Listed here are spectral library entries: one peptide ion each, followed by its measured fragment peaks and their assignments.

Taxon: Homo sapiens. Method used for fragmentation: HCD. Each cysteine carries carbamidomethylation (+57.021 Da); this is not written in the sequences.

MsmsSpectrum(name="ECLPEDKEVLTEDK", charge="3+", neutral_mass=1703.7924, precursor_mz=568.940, mz_values=[101.071,102.055,110.072,120.081,129.066,129.103,130.087,133.128,136.076,147.077,147.113,173.129,185.128,189.087,199.109,217.082,227.102,244.075,246.127,262.140,272.070,290.081,342.129,373.171,385.153,434.888,470.226,492.230,526.323,552.298,567.334,599.268,605.314,651.825,698.334,704.384,708.366,745.887,833.423,1076.550], intensity_values=[0.103,0.161,0.178,0.169,0.350,0.396,0.118,0.122,0.139,0.096,0.207,0.084,0.268,0.194,0.132,0.160,0.167,0.210,0.086,0.290,0.672,0.216,0.160,0.093,0.096,0.117,0.100,0.307,0.324,0.786,0.153,0.136,0.305,1.000,0.110,0.137,0.220,0.144,0.165,0.152], assignment=["","a1","","","","y1-H2O","y1-NH3","","","","y1","","","","internal PE-CO","","internal PE","","","y2","b2-H2O","b2","internal PED","y3-H2O","b3-H2O","y11(3+)","internal PEDK","y4","","","","internal PEDKE","y5","y11(2+)","internal PEDKEV","y6","y12(2+)","","y7","y9"])
Est. probability: 0.99

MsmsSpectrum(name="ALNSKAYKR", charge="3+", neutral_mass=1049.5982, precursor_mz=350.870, mz_values=[101.072,110.072,129.103,130.087,136.076,147.113,157.134,159.113,174.088,175.120,182.081,185.129,187.108,187.145,205.101,216.135,258.146,271.661,276.156,277.164,291.164,317.858,333.209,344.862,345.198,347.705,375.225,376.724,383.224,425.234,433.747,461.258,461.752,466.280,490.289,537.316,561.325,581.321,665.413,752.443], intensity_values=[0.071,0.321,1.000,0.219,0.271,0.251,0.778,0.083,0.065,0.216,0.072,0.145,0.069,0.094,0.071,0.068,0.083,0.071,0.064,0.076,0.073,0.068,0.111,0.078,0.100,0.082,0.116,0.226,0.089,0.221,0.771,0.097,0.082,0.129,0.256,0.374,0.070,0.077,0.110,0.085], assignment=["","","","","immonium Y","","a2","","","y1","","b2","","","","internal SK","","","","","","","y5(2+)","","p-NH3(3+)","","","y6(2+)","","y7-NH3(2+)","y7(2+)","","","y3","y8(2+)","y4","","","y5","y6"])
Est. probability: 0.90

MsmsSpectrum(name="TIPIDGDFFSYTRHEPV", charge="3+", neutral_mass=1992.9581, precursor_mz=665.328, mz_values=[101.071,102.055,104.053,110.072,120.081,129.103,130.086,136.076,143.118,147.113,183.149,187.109,187.144,201.124,211.144,215.139,288.082,326.171,498.217,562.303,593.949,661.376,719.329,727.841,738.392,746.349,748.385,769.347,769.865,783.354,785.353,821.759,841.894,871.463,890.423,901.451,988.486,1135.556,1282.621,1355.569], intensity_values=[0.127,0.090,0.057,0.126,0.444,0.150,0.073,0.331,0.094,0.125,0.505,0.056,1.000,0.145,0.175,0.778,0.078,0.137,0.066,0.086,0.279,0.053,0.058,0.102,0.083,0.098,0.061,0.062,0.059,0.254,0.326,0.062,0.134,0.077,0.244,0.057,0.168,0.095,0.053,0.073], assignment=["","immonium E","","immonium H","immonium F","","","immonium Y","","","internal IP-CO","","a2","","internal IP","b2","internal DGD","y3-H2O","internal PIDGD","","y15(3+)","","y12-NH3(2+)","y12(2+)","y6","","","","","","y13(2+)","","y14(2+)","","b15(2+)","y7","y8","y9","y10",""])
Est. probability: 0.99

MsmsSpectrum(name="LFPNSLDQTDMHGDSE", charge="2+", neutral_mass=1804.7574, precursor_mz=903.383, mz_values=[110.072,120.081,129.102,136.076,147.113,184.108,212.103,213.087,225.099,233.165,261.159,299.136,335.174,510.218,527.249,544.197,570.243,656.266,675.241,699.280,764.307,764.802,772.894,773.307,790.266,818.315,846.841,871.379,891.311,1002.359,1019.373,1021.466,1134.406,1135.394,1144.535,1247.488,1334.520,1448.533,1545.621,1546.605], intensity_values=[0.084,0.291,0.167,0.114,0.133,0.078,0.313,0.052,0.039,0.442,0.118,0.135,0.046,0.040,0.138,0.168,0.102,0.116,0.089,0.042,0.209,0.320,0.048,1.000,0.047,0.043,0.110,0.045,0.120,0.049,0.092,0.041,0.200,0.099,0.045,0.091,0.166,0.098,0.214,0.101], assignment=["immonium H","immonium F","","","","internal PN-CO","internal PN","","","a2","b2","internal PNS","","","internal PNSLD","y5","","","y6","","y14-H2O(2+)","y14-NH3(2+)","","y14(2+)","y7","","y15(2+)","","y8","y9-NH3","y9","","y10","","","y11","y12","","y14",""])
Est. probability: 0.99

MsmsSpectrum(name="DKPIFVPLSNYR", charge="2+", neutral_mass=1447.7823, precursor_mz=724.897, mz_values=[110.071,120.080,129.102,136.075,175.118,183.149,184.107,207.112,209.091,211.143,219.149,226.118,227.102,235.107,244.128,247.143,254.149,261.159,274.186,280.165,298.175,358.211,367.233,375.200,412.217,429.285,435.197,457.280,539.256,652.341,731.381,732.365,749.392,848.461,972.508,973.511,995.528,1034.550,1108.612,1205.664], intensity_values=[0.027,0.045,0.409,0.079,0.087,0.489,0.042,0.071,0.095,0.417,0.041,0.150,0.024,0.036,0.069,0.025,0.044,0.035,0.050,0.048,0.022,0.371,0.031,0.036,0.030,0.058,0.022,0.059,0.029,0.034,0.022,0.112,1.000,0.257,0.024,0.040,0.569,0.029,0.161,0.333], assignment=["","immonium F","","immonium Y","y1","internal PI-CO","","","","internal PI","internal FV-CO","b2-H2O","b2-NH3","","b2","internal FV","","internal IF","","internal PLS-H2O","internal PLS","internal PIF","","y6(2+)","internal PLSN","","y3-NH3","internal PIFV","y4","y5","y6-H2O","y6-NH3","y6","y7","","","y8","","y9","y10"])
Est. probability: 0.99